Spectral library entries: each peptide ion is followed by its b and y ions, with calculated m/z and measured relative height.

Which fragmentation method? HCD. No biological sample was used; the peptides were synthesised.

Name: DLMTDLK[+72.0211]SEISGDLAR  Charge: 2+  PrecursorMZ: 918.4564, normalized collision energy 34
	947.479 / 1000 <y9>
	1147.595 / 621 <y10>
	229.118 / 379 <b2>
	618.321 / 365 <y6>
	1476.754 / 290 <y13>
	1375.706 / 287 <y12>
	1260.679 / 278 <y11>
	731.405 / 255 <y7>
	359.240 / 231 <y3>
	860.447 / 213 <y8>
	175.119 / 171 <y1>
	531.289 / 153 <y5>
	360.159 / 116 <b3>
	576.233 / 85 <b5>
	461.206 / 76 <b4>
	246.156 / 68 <y2>
	1607.795 / 47 <y14>
	689.317 / 37 <b6>
	474.267 / 34 <y4>

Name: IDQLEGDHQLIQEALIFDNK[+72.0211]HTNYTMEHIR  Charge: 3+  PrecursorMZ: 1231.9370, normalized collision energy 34
	1164.547 / 1000 <y9>
	1301.606 / 782 <y10>
	175.119 / 615 <y1>
	357.177 / 555 <b3>
	1149.553 / 553 <b10>
	1036.469 / 541 <b9>
	1063.499 / 528 <y8>
	1262.638 / 506 <b11>
	425.262 / 455 <y3>
	949.456 / 351 <y7>
	786.393 / 333 <y6>
	995.976 / 291 <y15^2+>
	1877.860 / 289 <y14>
	808.386 / 264 <y12^2+>
	1730.792 / 261 <y13>
	908.411 / 259 <b8>
	939.434 / 241 <y14^2+>
	1615.765 / 224 <y12>
	651.306 / 191 <y10^2+>
	1501.722 / 185 <y11>
	1088.036 / 165 <y17^2+>
	229.118 / 162 <b2>
	1548.254 / 161 <y25^2+>
	554.305 / 153 <y4>
	865.899 / 153 <y13^2+>
	470.261 / 151 <b4>
	1519.739 / 138 <b13>
	1519.743 / 138 <y24^2+>
	1329.671 / 136 <y21^2+>
	1703.860 / 133 <b15>
	288.203 / 124 <y2>
	1390.696 / 118 <b12>
	685.345 / 116 <y5>
	695.852 / 111 <b12^2+>
	760.373 / 106 <b13^2+>
	795.892 / 98 <b14^2+>
	1590.776 / 94 <b14>

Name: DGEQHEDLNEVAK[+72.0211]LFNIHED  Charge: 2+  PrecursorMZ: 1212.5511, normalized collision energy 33
	400.146 / 1000 <y3>
	811.285 / 369 <b7>
	1337.560 / 341 <b12>
	1167.455 / 295 <b10>
	567.216 / 263 <b5>
	1266.523 / 261 <b11>
	924.369 / 249 <b8>
	696.258 / 220 <b6>
	1038.412 / 214 <b9>
	627.273 / 195 <y5>
	1537.677 / 189 <b13>
	887.426 / 185 <y7>
	774.342 / 172 <y6>
	513.230 / 132 <y4>
	302.098 / 91 <b3>

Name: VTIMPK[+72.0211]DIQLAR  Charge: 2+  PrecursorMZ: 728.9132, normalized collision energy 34
	1012.579 / 1000 <y8>
	506.793 / 385 <y8^2+>
	1143.619 / 254 <y9>
	600.383 / 111 <y5>
	715.410 / 96 <y6>
	201.123 / 87 <b2>
	915.526 / 81 <y7>
	175.119 / 70 <y1>
	572.313 / 68 <y9^2+>
	1256.703 / 65 <y10>
	314.207 / 64 <b3>
	487.299 / 26 <y4>
	246.156 / 21 <y2>
	359.240 / 15 <y3>
	1357.751 / 12 <y11>
	445.248 / 7 <b4>
	458.267 / 6 <y7^2+>

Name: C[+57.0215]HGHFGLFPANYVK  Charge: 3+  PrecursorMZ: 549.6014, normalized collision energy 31
	691.377 / 1000 <y6>
	348.637 / 646 <b6^2+>
	405.179 / 504 <b7^2+>
	147.113 / 465 <y1>
	346.192 / 445 <y6^2+>
	696.267 / 432 <b6>
	809.351 / 328 <b7>
	594.325 / 287 <y5>
	838.446 / 257 <y7>
	492.177 / 238 <b4>
	956.420 / 183 <b8>
	419.727 / 161 <y7^2+>
	523.287 / 131 <y4>
	246.181 / 130 <y2>
	478.713 / 126 <b8^2+>
	246.592 / 124 <b4^2+>
	298.097 / 85 <b2>
	409.245 / 67 <y3>
	320.126 / 64 <b5^2+>
	1008.551 / 39 <y9>
	355.118 / 36 <b3>
	951.530 / 27 <y8>
	701.311 / 16 <b12^2+>
	562.758 / 16 <b10^2+>
	619.780 / 15 <b11^2+>

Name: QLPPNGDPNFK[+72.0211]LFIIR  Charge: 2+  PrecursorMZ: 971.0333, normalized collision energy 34
	1219.720 / 1000 <y9>
	175.119 / 300 <y1>
	1391.768 / 199 <y11>
	288.203 / 89 <y2>
	242.150 / 77 <b2>
	339.203 / 75 <b3>
	861.556 / 74 <y6>
	661.440 / 70 <y5>
	548.355 / 63 <y4>
	1122.667 / 51 <y8>
	610.364 / 47 <y9^2+>
	401.287 / 44 <y3>
	1008.624 / 41 <y7>

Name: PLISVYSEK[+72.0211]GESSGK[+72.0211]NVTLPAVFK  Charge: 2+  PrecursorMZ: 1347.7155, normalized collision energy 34
	561.340 / 1000 <y5>
	211.144 / 527 <b2>
	393.250 / 440 <y3>
	294.181 / 309 <y2>
	775.471 / 207 <y7>
	324.228 / 195 <b3>
	411.260 / 182 <b4>
	147.113 / 169 <y1>
	674.424 / 137 <y6>
	1419.784 / 130 <y13>
	988.583 / 123 <y9>
	510.329 / 83 <b5>